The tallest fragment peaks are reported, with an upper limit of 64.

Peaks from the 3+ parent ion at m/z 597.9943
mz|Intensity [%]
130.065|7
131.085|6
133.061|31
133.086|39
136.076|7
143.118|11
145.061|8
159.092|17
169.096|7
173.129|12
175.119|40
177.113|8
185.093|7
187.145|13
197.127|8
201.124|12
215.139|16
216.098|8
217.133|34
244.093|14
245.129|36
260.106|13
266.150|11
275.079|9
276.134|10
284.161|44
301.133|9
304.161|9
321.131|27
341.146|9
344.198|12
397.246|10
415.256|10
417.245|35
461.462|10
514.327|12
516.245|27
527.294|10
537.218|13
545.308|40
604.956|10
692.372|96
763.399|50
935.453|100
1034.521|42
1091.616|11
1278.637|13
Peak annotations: y1 = 175.12; y2 = 304.16; y3 = 417.25; y4 = 545.31; y5 = 692.37; y6 = 763.40; y7 = 935.45; y8 = 1034.52; y10 = 1278.64; b2 = 215.14; b4 = 415.26; b5 = 514.33; y4-H2O = 527.29; b2-H2O = 197.13; b3-H2O = 284.16; b4-H2O = 397.25; a2 = 187.15; int SL-CO = 173.13; int SL = 201.12; int D[+57.0215]A-CO = 216.10; int PF-CO = 217.13; int D[+57.0215]A = 244.09; int PF = 245.13; int FQ = 276.13; int VPF = 344.20; int PFVD[+57.0215] = 516.25
Likeliest peptide: LTSLVPFVD[+57.0215]AFQLER
Confidence: very likely
Elemental formula: C83H130N20O24; Precursor mass error: +2.4 ppm; Share of listed intensity explained: 73%; Bonds covered: 11 of 14; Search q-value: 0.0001; Protein: Eukaryotic translation initiation factor 3 subunit A (EIF3A, Q14152); Measured neutral mass: 1790.961 Da; Residues the ladder does not order: L1-T2, S3-L4, P6-F7

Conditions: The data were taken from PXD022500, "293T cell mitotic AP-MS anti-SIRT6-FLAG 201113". The sample comes from Homo sapiens. Conditions of this sample: strain: HEK293T; material: cells; treatment: paclitaxel (mitotic arrest); time: mitosis; medium: DMEM with 10% fetal bovine serum; extract: anti-FLAG immunoprecipitation, in-gel digest. The enzyme used for digestion was trypsin. Instrument: Q Exactive HF; fragmentation: HCD.